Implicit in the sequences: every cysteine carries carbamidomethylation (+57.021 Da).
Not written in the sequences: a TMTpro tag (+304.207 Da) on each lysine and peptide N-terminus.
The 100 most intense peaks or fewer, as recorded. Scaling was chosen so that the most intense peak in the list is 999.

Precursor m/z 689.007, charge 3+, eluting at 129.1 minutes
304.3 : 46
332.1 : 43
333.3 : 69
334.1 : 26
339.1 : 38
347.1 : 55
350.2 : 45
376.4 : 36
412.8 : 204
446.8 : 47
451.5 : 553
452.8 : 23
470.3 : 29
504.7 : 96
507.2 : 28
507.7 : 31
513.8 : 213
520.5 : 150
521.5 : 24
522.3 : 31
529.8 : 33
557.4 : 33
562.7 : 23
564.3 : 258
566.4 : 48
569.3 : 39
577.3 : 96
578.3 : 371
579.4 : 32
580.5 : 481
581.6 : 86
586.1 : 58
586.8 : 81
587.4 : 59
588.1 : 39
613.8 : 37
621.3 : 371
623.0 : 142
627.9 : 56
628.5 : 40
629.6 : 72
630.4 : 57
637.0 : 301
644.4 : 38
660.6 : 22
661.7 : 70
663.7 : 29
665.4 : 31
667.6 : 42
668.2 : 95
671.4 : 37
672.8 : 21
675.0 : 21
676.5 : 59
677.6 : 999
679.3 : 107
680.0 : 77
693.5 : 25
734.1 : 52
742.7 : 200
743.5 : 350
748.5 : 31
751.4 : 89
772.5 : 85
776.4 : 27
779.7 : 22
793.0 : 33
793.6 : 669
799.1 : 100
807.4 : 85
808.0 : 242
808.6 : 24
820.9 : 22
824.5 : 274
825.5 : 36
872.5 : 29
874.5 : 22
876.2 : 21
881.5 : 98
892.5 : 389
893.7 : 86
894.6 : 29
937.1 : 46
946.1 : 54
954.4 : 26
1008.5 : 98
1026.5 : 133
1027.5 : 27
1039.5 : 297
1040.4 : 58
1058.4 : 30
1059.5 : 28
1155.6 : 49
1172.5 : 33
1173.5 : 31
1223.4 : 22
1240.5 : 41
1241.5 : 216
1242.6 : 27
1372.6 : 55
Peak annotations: nothing assigned
Proposed peptide: unassigned
Measured neutral mass: 2063.999 Da

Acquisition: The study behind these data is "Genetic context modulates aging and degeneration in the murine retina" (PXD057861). Organism of origin: Mus musculus. The sample: material: retina; mixed conditions: nine mouse strains at 4, 12 and 18 months, both sexes, plus pooled carrier channel. Protein cleavage by trypsin. Which instrument and fragmentation? Orbitrap Eclipse and CID. Expect fragment mass errors of up to 0.5 m/z.